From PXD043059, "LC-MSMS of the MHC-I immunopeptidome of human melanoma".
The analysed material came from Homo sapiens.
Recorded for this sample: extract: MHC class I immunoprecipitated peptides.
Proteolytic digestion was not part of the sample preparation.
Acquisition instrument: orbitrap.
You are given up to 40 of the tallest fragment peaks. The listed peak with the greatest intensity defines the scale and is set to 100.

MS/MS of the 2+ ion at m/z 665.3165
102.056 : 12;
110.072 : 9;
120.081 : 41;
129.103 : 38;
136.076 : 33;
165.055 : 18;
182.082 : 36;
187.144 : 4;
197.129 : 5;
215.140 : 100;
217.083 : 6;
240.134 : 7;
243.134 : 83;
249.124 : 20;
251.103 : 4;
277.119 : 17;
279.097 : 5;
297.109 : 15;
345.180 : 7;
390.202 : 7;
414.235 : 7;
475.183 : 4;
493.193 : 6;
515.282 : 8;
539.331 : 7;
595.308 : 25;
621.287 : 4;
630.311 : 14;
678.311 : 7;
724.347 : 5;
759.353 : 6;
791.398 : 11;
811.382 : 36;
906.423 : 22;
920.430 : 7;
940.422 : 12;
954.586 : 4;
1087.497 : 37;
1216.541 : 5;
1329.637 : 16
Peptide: IEFESEKGLDY
Probability: 0.99
Mods: none
Explained intensity: 73%
Backbone bonds with an ion: 9 of 10
From protein: E3 ubiquitin-protein ligase NEDD4-like (NEDD4L, Q96PU5)
Taxon: Homo sapiens
Stretches of unproven order: K7-G8
Peak assignments: {"y1": 182.082, "y2": 297.109, "y5": 595.308, "y6": 724.347, "y7": 811.382, "y8": 940.422, "y9": 1087.497, "y10": 1216.541, "b2": 243.134, "b3": 390.202, "b8": 920.430, "y2-H2O": 279.097, "a2": 215.140, "internal-ES": 217.083, "internal-EF-CO": 249.124, "internal-EF": 277.119, "internal-SEK": 345.180, "internal-KGLD": 414.235, "internal-EFES": 493.193, "imm(E)": 102.056, "imm(F)": 120.081, "imm(Y)": 136.076}